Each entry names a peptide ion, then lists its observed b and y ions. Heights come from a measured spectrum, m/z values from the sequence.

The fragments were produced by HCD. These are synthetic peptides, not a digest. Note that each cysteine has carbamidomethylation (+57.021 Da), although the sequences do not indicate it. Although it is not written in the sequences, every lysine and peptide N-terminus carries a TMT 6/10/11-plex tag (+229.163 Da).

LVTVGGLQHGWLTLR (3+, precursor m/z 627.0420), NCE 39
175.119 330 y(1)
288.203 60 y(2)
343.254 300 b(1)
389.251 110 y(3)
441.751 150 y(7)²⁺
442.323 340 b(2)
502.335 150 y(4)
543.370 509 b(3)
567.845 50 b(9)²⁺
596.356 110 b(10)²⁺
619.344 30 y(11)²⁺
642.439 220 b(4)
688.414 240 y(5)
699.460 260 b(5)
745.436 999 y(6)
745.938 30 b(12)²⁺
756.482 969 b(6)
869.566 320 b(7)
882.494 480 y(7)
997.624 230 b(8)
1010.553 120 y(8)
1123.637 20 y(9)
1180.659 20 y(10)
1237.680 90 y(11)
1336.748 30 y(12)
1437.796 30 y(13)

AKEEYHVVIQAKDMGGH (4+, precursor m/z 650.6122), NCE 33
156.077 689 y(1)
213.098 130 y(2)
270.120 160 y(3)
301.207 20 b(1)
394.258 30 b(3)²⁺
401.160 120 y(4)
406.229 330 b(6)³⁺
439.252 190 b(7)³⁺
458.779 220 b(4)²⁺
472.275 100 b(8)³⁺
472.745 30 y(7)²⁺
509.969 30 b(9)³⁺
516.187 50 y(5)
540.310 440 b(5)²⁺
552.656 30 b(10)³⁺
593.316 70 y(9)²⁺
608.840 999 b(6)²⁺
642.850 80 y(10)²⁺
658.374 440 b(7)²⁺
692.384 40 y(11)²⁺
695.421 60 b(12)³⁺
707.908 260 b(8)²⁺
733.763 170 b(13)³⁺
764.450 80 b(9)²⁺
777.443 50 b(14)³⁺
796.450 50 b(15)³⁺
815.457 200 b(16)³⁺
828.480 20 b(10)²⁺
863.998 20 b(11)²⁺
873.445 70 y(6)
916.550 50 b(4)
944.482 80 y(7)
1072.541 50 y(8)
1079.614 40 b(5)
1185.625 60 y(9)
1284.693 30 y(10)

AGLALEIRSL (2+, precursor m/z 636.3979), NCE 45
132.102 60 y(1)
219.134 110 y(2)
301.207 200 b(1)
358.229 280 b(2)
375.235 300 y(3)
471.313 579 b(3)
488.319 470 y(4)
527.335 50 b(8)²⁺
542.350 999 b(4)
617.362 50 y(5)
655.434 490 b(5)
730.446 40 y(6)
784.477 539 b(6)
801.483 70 y(7)
897.561 50 b(7)
914.567 70 y(8)
971.588 80 y(9)

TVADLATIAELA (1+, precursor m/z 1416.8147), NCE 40
331.218 380 b(1)
430.286 200 b(2)
501.323 150 b(3)
616.350 999 b(4)
729.434 280 b(5)
800.472 190 b(6)
901.519 40 b(7)

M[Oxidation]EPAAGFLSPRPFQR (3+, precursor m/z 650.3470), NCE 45
175.119 999 y(1)
274.153 30 y(4)²⁺
303.178 100 y(2)
377.206 90 b(1)
400.730 190 y(6)²⁺
450.246 50 y(3)
500.788 50 y(8)²⁺
506.248 260 b(2)
547.299 849 y(4)
574.322 40 y(9)²⁺
602.833 50 y(10)²⁺
638.352 70 y(11)²⁺
673.870 80 y(12)²⁺
674.338 150 b(4)
701.871 20 b(11)²⁺
703.400 10 y(5)
722.396 579 y(13)²⁺
745.375 50 b(5)
750.398 30 b(12)²⁺
786.918 60 y(14)²⁺
800.453 100 y(6)
802.397 170 b(6)
887.485 70 y(7)
949.465 40 b(7)
1000.569 50 y(8)
1204.659 50 y(10)
1275.696 40 y(11)
1346.733 20 y(12)
1443.786 30 y(13)